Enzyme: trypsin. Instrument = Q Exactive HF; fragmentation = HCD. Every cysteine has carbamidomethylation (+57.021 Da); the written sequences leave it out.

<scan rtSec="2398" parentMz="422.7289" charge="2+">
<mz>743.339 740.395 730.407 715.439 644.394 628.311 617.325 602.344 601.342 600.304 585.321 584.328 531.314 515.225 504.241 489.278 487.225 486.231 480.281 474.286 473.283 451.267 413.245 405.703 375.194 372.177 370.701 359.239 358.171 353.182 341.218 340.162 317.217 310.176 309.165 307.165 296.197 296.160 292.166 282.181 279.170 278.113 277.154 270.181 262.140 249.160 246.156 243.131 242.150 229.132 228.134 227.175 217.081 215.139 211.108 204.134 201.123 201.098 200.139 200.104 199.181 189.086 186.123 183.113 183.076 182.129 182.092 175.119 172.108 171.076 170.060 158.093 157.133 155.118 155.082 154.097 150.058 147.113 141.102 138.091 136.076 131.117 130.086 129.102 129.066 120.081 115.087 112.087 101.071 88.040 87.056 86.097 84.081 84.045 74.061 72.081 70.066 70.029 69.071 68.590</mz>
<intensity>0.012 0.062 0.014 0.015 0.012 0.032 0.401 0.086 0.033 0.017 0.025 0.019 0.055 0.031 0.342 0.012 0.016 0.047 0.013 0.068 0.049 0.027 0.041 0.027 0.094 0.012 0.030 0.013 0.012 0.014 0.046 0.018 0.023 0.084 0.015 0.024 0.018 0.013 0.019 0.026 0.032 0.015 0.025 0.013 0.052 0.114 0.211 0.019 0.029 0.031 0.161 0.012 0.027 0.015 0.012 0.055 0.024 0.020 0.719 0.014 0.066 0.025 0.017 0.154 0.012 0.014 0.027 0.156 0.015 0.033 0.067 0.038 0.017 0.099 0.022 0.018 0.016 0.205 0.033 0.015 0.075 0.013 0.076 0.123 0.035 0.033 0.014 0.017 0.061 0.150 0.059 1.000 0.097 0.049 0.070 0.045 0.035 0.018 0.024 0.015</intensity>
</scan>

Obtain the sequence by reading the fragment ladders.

Precursor at m/z 422.7289 and 2+, hence neutral mass 843.443 Da.

From the C-terminus, the y series, with water plus one proton (19.018) as its origin:
y1 175.119: +156.101 = R
y2 246.156: +71.037 = A
y4 504.241: +258.085 = maybe E + E
y5 617.325: +113.084 = L/I
y6 730.407: +113.082 = L/I
Last y ion to MH+: 114.04 = N

b series, read from the N-terminus, beginning at a proton (1.007):
b2 228.134: +227.127 = perhaps A + R, or L/I + N, or Q + V (order unknown)
b3 341.218: +113.084 = L/I

That gives NLL<gap 258.085>AR; these steps do not settle the rest. L stands for leucine or isoleucine, which have the same mass.

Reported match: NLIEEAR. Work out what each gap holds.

258.085: EE, 258.085 by calculation
Its calculated mass is 843.445 Da, and the precursor gives 843.443.

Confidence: confident
Ions assigned:
mz,ion
84.045,imm E-H2O
86.097,imm L/I
87.056,a1
112.087,imm R-NH3
158.093,y1-NH3
175.119,y1
199.181,int(LI-CO)
200.139,a2
211.108,b2-NH3
227.175,int(LI)
228.134,b2
229.132,y2-NH3
246.156,y2
309.165,y5 2+
341.218,b3
358.171,y3-NH3
372.177,int(IEE)
486.231,y4-H2O
504.241,y4
600.304,y5-NH3
617.325,y5
730.407,y6
Another precursor seems to contribute: GAIQNALR, charge 2, m/z 421.75; its peaks: b2 129.066, b3 242.150, y3 359.239, y4 473.283, y5 601.342